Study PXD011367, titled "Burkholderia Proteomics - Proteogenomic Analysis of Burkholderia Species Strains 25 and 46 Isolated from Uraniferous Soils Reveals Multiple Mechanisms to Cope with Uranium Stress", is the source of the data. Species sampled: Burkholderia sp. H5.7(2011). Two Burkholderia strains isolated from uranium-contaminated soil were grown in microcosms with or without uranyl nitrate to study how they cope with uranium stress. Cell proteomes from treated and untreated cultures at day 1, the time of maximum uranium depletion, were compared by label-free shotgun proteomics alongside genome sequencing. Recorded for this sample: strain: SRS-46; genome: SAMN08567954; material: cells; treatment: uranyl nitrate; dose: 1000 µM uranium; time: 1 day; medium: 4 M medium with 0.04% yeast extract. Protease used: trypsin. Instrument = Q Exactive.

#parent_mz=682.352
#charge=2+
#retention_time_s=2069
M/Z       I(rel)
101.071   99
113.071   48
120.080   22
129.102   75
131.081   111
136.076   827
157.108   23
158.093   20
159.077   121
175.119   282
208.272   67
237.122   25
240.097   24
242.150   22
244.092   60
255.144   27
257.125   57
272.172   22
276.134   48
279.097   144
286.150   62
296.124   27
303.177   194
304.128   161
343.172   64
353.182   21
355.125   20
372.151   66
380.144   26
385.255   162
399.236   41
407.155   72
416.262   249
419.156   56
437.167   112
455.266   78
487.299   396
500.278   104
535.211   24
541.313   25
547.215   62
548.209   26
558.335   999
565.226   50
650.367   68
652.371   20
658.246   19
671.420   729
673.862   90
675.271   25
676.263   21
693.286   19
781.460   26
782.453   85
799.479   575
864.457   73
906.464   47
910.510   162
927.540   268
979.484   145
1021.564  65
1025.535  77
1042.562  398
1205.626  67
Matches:
1) GTYDQQIAALQR 0.99
Calculated mass: 1362.6892 Da; Matched intensity: 83%; Cleavages seen: 10 of 11
Identified fragments:
  101.071 imm Q
  131.081 a2
  136.076 imm Y
  157.108 y1-H2O
  158.093 y1-NH3
  159.077 b2
  175.119 y1
  242.150 int(QI)
  244.092 int(DQ)
  257.125 int(QQ)
  279.097 int(YD)
  286.150 y2-NH3
  303.177 y2
  304.128 b3-H2O
  372.151 int(DQQ)
  380.144 int(TYD)
  399.236 y3-NH3
  407.155 int(YDQ)
  416.262 y3
  419.156 b4-H2O
  437.167 b4
  487.299 y4
  535.211 int(YDQQ)
  541.313 y5-NH3
  547.215 b5-H2O
  558.335 y5
  565.226 b5
  671.420 y6
  675.271 b6-H2O
  676.263 b6-NH3
  693.286 b6
  782.453 y7-NH3
  799.479 y7
  910.510 y8-NH3
  927.540 y8
  1025.535 y9-NH3
  1042.562 y9
  1205.626 y10